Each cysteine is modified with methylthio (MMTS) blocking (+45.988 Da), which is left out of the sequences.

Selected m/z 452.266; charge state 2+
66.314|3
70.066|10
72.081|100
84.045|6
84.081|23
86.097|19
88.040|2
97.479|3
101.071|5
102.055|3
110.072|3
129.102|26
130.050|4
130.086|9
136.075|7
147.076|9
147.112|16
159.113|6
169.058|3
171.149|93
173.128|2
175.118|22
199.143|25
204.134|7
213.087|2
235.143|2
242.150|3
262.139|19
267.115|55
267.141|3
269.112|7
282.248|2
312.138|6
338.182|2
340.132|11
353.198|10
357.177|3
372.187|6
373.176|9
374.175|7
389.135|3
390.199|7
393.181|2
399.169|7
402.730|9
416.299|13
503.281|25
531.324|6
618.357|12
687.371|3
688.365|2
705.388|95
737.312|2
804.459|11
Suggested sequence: VVSSDLKR
ID confidence: 99%
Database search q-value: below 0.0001
Protein's organism: Saccharomyces cerevisiae
Observed mass: 902.517 Da
Fragment matches:
* 72.081 = Imm-V
* 705.388 = y6
* 171.149 = a2
* 199.143 = b2
* 84.081 = Imm-K-17
* 175.118 = y1
* 86.097 = Imm-L/I
* 416.299 = y3
* 618.357 = y5
* 804.459 = y7
* 353.198 = y6^2
* 402.730 = y7^2
* 531.324 = y4
* 687.371 = y6-18
* 688.365 = y6-17
* 88.040 = Imm-D

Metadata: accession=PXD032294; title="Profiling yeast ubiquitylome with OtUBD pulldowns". Sampled organism(s): Saccharomyces cerevisiae. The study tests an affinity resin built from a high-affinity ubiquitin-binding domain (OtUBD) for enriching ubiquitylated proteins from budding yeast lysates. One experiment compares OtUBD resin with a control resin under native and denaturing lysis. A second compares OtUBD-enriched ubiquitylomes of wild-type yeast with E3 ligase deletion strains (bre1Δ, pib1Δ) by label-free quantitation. Sample conditions: material: whole cell lysate, affinity pulldown eluate; medium: YPD; time: mid-exponential phase. The digest was prepared with trypsin. Measurements were performed with Q Exactive as the instrument.